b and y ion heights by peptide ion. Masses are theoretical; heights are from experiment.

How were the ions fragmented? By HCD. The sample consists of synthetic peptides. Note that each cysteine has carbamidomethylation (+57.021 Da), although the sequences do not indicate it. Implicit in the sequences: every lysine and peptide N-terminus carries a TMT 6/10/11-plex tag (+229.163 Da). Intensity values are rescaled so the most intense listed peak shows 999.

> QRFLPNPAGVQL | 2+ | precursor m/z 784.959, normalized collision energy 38
pico 132.102 intens. 40 = y1;
pico 260.160 intens. 130 = y2;
pico 358.229 intens. 30 = b1;
pico 359.229 intens. 20 = y3;
pico 493.293 intens. 360 = b6++;
pico 514.330 intens. 60 = b2;
pico 541.819 intens. 290 = b7++;
pico 577.338 intens. 390 = b8++;
pico 584.340 intens. 110 = y6;
pico 605.848 intens. 999 = b9++;
pico 606.348 intens. 639 = y11++;
pico 655.383 intens. 240 = b10++;
pico 661.398 intens. 50 = b3;
pico 719.412 intens. 120 = b11++;
pico 774.482 intens. 110 = b4;
pico 795.436 intens. 20 = y8;
pico 871.535 intens. 10 = b5;
pico 985.578 intens. 200 = b6;
pico 1082.631 intens. 10 = b7;
pico 1153.668 intens. 50 = b8;
pico 1210.689 intens. 110 = b9;
pico 1211.690 intens. 80 = y11;
pico 1309.758 intens. 50 = b10

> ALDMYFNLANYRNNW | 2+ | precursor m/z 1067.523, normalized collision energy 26
pico 301.207 intens. 230 = b1;
pico 414.291 intens. 190 = b2;
pico 433.183 intens. 30 = y3;
pico 529.318 intens. 999 = b3;
pico 589.284 intens. 70 = y4;
pico 660.359 intens. 160 = b4;
pico 752.347 intens. 50 = y5;
pico 823.422 intens. 150 = b5;
pico 851.435 intens. 100 = b12++;
pico 866.390 intens. 60 = y6;
pico 908.456 intens. 30 = b13++;
pico 937.427 intens. 100 = y7;
pico 965.478 intens. 100 = b14++;
pico 970.491 intens. 90 = b6;
pico 1050.512 intens. 90 = y8;
pico 1084.533 intens. 90 = b7;
pico 1164.554 intens. 60 = y9;
pico 1197.618 intens. 80 = b8;
pico 1268.655 intens. 60 = b9;
pico 1311.623 intens. 60 = y10;
pico 1382.698 intens. 20 = b10;
pico 1474.686 intens. 30 = y11;
pico 1605.727 intens. 70 = y12

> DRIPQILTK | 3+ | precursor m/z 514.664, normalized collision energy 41
pico 251.153 intens. 599 = b2++;
pico 307.695 intens. 42 = b3++;
pico 345.197 intens. 137 = b1;
pico 356.221 intens. 95 = b4++;
pico 376.276 intens. 494 = y1;
pico 420.250 intens. 579 = b5++;
pico 464.805 intens. 32 = y6++;
pico 476.793 intens. 263 = b6++;
pico 477.323 intens. 999 = y2;
pico 501.298 intens. 189 = b2;
pico 533.335 intens. 179 = b7++;
pico 583.858 intens. 53 = b8++;
pico 590.407 intens. 810 = y3;
pico 599.398 intens. 147 = y8++;
pico 614.382 intens. 53 = b3;
pico 703.492 intens. 284 = y4;
pico 711.435 intens. 63 = b4;
pico 831.550 intens. 63 = y5;
pico 839.494 intens. 179 = b5;
pico 928.603 intens. 179 = y6;
pico 952.578 intens. 84 = b6;
pico 1041.687 intens. 42 = y7;
pico 1065.662 intens. 53 = b7;
pico 1166.709 intens. 21 = b8

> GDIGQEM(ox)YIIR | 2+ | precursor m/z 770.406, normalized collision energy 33
pico 175.119 intens. 669 = y1;
pico 287.192 intens. 90 = b1;
pico 288.203 intens. 150 = y2;
pico 401.287 intens. 60 = y3;
pico 402.219 intens. 999 = b2;
pico 515.303 intens. 220 = b3;
pico 564.350 intens. 110 = y4;
pico 572.324 intens. 130 = b4;
pico 700.383 intens. 220 = b5;
pico 711.386 intens. 90 = y5;
pico 829.425 intens. 380 = b6;
pico 840.428 intens. 30 = y6;
pico 968.487 intens. 20 = y7;
pico 976.461 intens. 120 = b7;
pico 1025.508 intens. 60 = y8;
pico 1138.593 intens. 100 = y9;
pico 1139.524 intens. 100 = b8;
pico 1252.608 intens. 30 = b9;
pico 1253.620 intens. 40 = y10;
pico 1365.692 intens. 40 = b10

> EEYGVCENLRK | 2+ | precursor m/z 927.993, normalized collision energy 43
pico 359.213 intens. 999 = b1;
pico 376.276 intens. 619 = y1;
pico 488.255 intens. 909 = b2;
pico 532.377 intens. 40 = y2;
pico 645.461 intens. 60 = y3;
pico 651.319 intens. 300 = b3;
pico 708.340 intens. 599 = b4;
pico 759.504 intens. 60 = y4;
pico 807.409 intens. 190 = b5;
pico 967.439 intens. 80 = b6;
pico 1204.667 intens. 50 = y8;
pico 1210.525 intens. 60 = b8;
pico 1323.609 intens. 70 = b9

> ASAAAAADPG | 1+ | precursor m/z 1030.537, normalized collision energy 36
pico 173.092 intens. 90 = y2;
pico 288.119 intens. 30 = y3;
pico 301.207 intens. 280 = b1;
pico 388.239 intens. 390 = b2;
pico 459.276 intens. 659 = b3;
pico 530.314 intens. 999 = b4;
pico 601.351 intens. 959 = b5;
pico 672.388 intens. 589 = b6;
pico 743.425 intens. 200 = b7;
pico 858.452 intens. 619 = b8

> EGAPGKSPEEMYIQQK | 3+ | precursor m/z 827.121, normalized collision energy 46
pico 359.213 intens. 659 = b1;
pico 376.276 intens. 709 = y1;
pico 416.234 intens. 939 = b2;
pico 487.271 intens. 999 = b3;
pico 499.805 intens. 160 = b6++;
pico 504.334 intens. 390 = y2;
pico 543.321 intens. 190 = b7++;
pico 584.324 intens. 60 = b4;
pico 591.848 intens. 20 = b8++;
pico 632.393 intens. 350 = y3;
pico 641.346 intens. 150 = b5;
pico 656.369 intens. 330 = b9++;
pico 720.890 intens. 490 = b10++;
pico 745.477 intens. 150 = y4;
pico 786.411 intens. 140 = b11++;
pico 867.942 intens. 60 = b12++;
pico 908.540 intens. 80 = y5;
pico 998.604 intens. 70 = b6;
pico 1039.581 intens. 40 = y6;
pico 1394.719 intens. 30 = y9;
pico 1440.773 intens. 20 = b10

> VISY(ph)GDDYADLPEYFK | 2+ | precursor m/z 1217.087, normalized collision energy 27
pico 329.239 intens. 619 = b1;
pico 376.276 intens. 539 = y1;
pico 442.323 intens. 619 = b2;
pico 523.344 intens. 300 = y2;
pico 529.355 intens. 140 = b3;
pico 686.407 intens. 270 = y3;
pico 772.384 intens. 100 = b4;
pico 815.450 intens. 40 = y4;
pico 829.406 intens. 40 = b5;
pico 912.503 intens. 999 = y5;
pico 944.433 intens. 370 = b6;
pico 1025.587 intens. 849 = y6;
pico 1059.460 intens. 480 = b7;
pico 1140.614 intens. 190 = y7;
pico 1211.651 intens. 130 = y8;
pico 1222.523 intens. 120 = b8;
pico 1293.560 intens. 110 = b9;
pico 1374.714 intens. 250 = y9;
pico 1408.587 intens. 579 = b10;
pico 1489.741 intens. 140 = y10;
pico 1521.671 intens. 300 = b11;
pico 1661.790 intens. 50 = y12;
pico 1747.766 intens. 30 = b13;
pico 1910.830 intens. 20 = b14;
pico 1991.851 intens. 40 = y14